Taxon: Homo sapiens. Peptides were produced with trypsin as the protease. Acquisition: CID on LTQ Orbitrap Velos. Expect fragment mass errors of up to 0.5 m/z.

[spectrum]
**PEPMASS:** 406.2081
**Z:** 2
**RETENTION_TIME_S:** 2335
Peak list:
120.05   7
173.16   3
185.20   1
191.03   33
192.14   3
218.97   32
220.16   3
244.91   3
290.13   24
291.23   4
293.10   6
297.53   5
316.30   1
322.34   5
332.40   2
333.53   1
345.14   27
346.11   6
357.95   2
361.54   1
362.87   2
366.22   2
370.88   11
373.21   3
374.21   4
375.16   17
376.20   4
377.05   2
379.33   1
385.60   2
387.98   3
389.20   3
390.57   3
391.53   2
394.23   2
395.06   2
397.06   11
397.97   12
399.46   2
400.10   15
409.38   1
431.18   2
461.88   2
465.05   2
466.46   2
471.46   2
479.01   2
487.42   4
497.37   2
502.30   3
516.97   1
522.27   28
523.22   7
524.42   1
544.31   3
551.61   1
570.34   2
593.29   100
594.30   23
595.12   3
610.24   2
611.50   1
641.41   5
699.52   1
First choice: AFAISM[+15.9949]R
Est. probability: 95%
Elemental formula: C35H58N10O10S
Error: -5.1 ppm
Cleavages seen: 3 of 6
Protein: Zinc finger protein 574 (ZNF574, Q6ZN55)
Organism: Homo sapiens
Residues whose order the peaks leave open: I4-R7
Identified fragments: 120.05 imm F; 191.03 a2; 218.97 b2; 290.13 b3; 370.88 y6++; 375.16 a4; 397.06 prec-H2O++; 397.97 prec-NH3++; 522.27 y4; 523.22 y4 isotope; 593.29 y5; 594.30 y5 isotope